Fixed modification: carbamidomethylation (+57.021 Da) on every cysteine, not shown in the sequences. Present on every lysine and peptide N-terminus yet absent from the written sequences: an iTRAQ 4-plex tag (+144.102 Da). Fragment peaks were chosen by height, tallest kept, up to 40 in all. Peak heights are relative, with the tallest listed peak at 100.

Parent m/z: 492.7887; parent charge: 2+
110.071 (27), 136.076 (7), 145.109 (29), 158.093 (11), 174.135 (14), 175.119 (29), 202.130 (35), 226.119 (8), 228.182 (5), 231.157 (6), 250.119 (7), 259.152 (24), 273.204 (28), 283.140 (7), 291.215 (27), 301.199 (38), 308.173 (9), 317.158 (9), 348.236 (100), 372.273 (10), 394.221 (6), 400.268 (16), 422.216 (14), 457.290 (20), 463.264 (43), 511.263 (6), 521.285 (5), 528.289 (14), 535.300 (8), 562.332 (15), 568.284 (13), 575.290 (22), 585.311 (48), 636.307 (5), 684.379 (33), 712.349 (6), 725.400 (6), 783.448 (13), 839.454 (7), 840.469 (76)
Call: GVVGPQGAR, 0.99
Modified residues: only the fixed ones
Precursor mass error: -0.6 ppm
Explained intensity: 46%
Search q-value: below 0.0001
From protein: Collagen alpha-2(I) chain (Col1a2, Q01149)
Protein positions: 163-171
Taxon: Mus musculus
Residues whose order the peaks leave open: P5-A8
Peaks accounted for: 175.119 (y1), 528.289 (y5), 585.311 (y6), 684.379 (y7), 783.448 (y8), 202.130 (b1), 301.199 (b2), 400.268 (b3), 457.290 (b4), 158.093 (y1-NH3), 511.263 (y5-NH3), 568.284 (y6-NH3), 174.135 (a1), 273.204 (a2), 372.273 (a3), 226.119 (internal PQ), 283.140 (internal GPQ), 145.109 (intact tag)

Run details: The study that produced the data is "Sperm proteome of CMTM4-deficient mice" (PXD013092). Species sampled: Mus musculus. Cleaved with trypsin. Instrument for these spectra: Q Exactive.